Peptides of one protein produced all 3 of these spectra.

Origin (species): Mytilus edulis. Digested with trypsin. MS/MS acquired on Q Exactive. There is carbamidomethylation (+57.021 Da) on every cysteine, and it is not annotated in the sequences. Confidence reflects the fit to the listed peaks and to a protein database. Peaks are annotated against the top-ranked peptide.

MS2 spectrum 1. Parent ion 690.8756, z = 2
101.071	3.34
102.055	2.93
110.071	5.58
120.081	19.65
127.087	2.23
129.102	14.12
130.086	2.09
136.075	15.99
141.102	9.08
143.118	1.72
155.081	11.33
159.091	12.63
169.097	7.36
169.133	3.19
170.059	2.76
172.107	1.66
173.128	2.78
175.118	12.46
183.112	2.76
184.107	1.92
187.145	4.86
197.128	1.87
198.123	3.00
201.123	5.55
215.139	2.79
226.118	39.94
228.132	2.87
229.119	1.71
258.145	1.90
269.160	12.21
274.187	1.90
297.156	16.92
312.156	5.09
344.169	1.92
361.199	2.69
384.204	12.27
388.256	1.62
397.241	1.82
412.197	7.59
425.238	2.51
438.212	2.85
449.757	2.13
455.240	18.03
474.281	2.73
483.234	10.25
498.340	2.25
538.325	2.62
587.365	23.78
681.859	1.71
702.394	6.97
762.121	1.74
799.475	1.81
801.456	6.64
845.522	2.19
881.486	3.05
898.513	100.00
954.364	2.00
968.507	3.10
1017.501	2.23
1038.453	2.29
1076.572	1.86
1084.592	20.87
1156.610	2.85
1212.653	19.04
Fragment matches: 175.118 = y1 +R, 361.199 = y2 +W, 474.281 = y3 +L, 587.365 = y4 +I, 702.394 = y5 +D, 801.456 = y6 +V, 898.513 = y7 +P, 449.757 = y7^2+, 1084.592 = y8 +W, 1212.653 = y10 +GA, 169.097 = b2 +AP, 226.118 = b3 +G, 297.156 = b4 +A, 483.234 = b5 +W, 344.169 = y2-NH3, 881.486 = y7-NH3, 141.102 = a2, 198.123 = a3, 269.160 = a4, 455.240 = a5, 127.087 = int PG-CO, 155.081 = int PG, 169.133 = int PV-CO, 197.128 = int PV, 201.123 = int DI-CO, 229.119 = int DI, 312.156 = int PVD, 412.197 = int PGAW, 425.238 = int PVDI, 538.325 = int PVDIL, 159.091 = immonium W
Ranking:
#1 APGAWPVDILWR, confident, 99%

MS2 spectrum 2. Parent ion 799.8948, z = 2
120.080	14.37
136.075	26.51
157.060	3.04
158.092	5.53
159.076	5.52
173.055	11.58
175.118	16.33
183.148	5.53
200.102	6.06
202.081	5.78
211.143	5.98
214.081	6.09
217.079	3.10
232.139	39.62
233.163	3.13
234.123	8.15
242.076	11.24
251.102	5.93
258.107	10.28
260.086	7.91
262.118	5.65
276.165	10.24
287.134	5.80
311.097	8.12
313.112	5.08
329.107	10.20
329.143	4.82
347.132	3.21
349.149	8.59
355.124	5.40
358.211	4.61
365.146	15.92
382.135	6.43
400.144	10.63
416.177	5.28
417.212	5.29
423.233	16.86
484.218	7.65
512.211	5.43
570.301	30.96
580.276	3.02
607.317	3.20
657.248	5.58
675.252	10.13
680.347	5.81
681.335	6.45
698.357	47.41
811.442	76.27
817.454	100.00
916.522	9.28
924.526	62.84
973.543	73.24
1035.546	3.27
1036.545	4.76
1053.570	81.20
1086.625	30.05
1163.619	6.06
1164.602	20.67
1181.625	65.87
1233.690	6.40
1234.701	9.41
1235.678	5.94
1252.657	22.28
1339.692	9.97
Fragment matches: 175.118 = y1 +R, 276.165 = y2 +T, 423.233 = y3 +F, 570.301 = y4 +F, 698.357 = y5 +Q, 811.442 = y6 +I, 924.526 = y7 +I, 1053.570 = y8 +E, 1181.625 = y9 +Q, 1252.657 = y10 +A, 1339.692 = y11 +S, 173.055 = b2 +DG, 260.086 = b3 +S, 675.252 = b7, 158.092 = y1-NH3, 680.347 = y5-H2O, 681.335 = y5-NH3, 1036.545 = y8-NH3, 1163.619 = y9-H2O, 1164.602 = y9-NH3, 242.076 = b3-H2O, 329.107 = b4-H2O, 400.144 = b5-H2O, 657.248 = b7-H2O, 159.076 = int SA, 200.102 = int AQ, 258.107 = int QE, 287.134 = int SAQ, 329.143 = int AQE, 416.177 = int SAQE, 120.080 = immonium F
Ranking:
#1 DGSSAQEIIQFFTR, confident, 99%

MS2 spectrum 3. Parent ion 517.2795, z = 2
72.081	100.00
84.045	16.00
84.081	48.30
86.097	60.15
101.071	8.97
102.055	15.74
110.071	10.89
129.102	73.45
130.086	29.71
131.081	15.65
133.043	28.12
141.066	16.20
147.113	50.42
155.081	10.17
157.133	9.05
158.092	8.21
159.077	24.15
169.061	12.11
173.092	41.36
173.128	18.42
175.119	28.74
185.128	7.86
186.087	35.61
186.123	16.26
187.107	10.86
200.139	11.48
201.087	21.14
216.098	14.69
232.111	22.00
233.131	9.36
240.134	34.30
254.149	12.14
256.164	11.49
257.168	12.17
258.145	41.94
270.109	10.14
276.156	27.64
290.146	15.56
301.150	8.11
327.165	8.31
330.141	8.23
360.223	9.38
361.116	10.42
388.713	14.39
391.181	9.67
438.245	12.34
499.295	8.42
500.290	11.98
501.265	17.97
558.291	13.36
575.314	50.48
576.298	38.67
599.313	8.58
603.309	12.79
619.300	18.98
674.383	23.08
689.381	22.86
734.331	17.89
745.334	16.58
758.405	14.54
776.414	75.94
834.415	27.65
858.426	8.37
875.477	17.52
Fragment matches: 147.113 = y1 +K, 276.156 = y2 +E, 391.181 = y3 +D, 576.298 = y5 +GK, 689.381 = y6 +L, 776.414 = y7 +S, 388.713 = y7^2+, 875.477 = y8 +V, 438.245 = y8^2+, 159.077 = b2 +GT, 258.145 = b3 +V, 758.405 = b8, 129.102 = y1-H2O, 130.086 = y1-NH3, 501.265 = y4-H2O, 558.291 = y5-H2O, 141.066 = b2-H2O, 240.134 = b3-H2O, 327.165 = b4-H2O, 131.081 = a2, 186.123 = int GK, 187.107 = int VS, 301.150 = int GKD, 72.081 = immonium V, 84.045 = immonium E-H2O, 84.081 = immonium K-NH3, 86.097 = immonium L/I, 102.055 = immonium E
Ranking:
#1 GTVSLGKDEK, confident, 99%

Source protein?
Methyltransferase FkbM domain-containing protein (MEDL_46342, A0A8S3TIX9).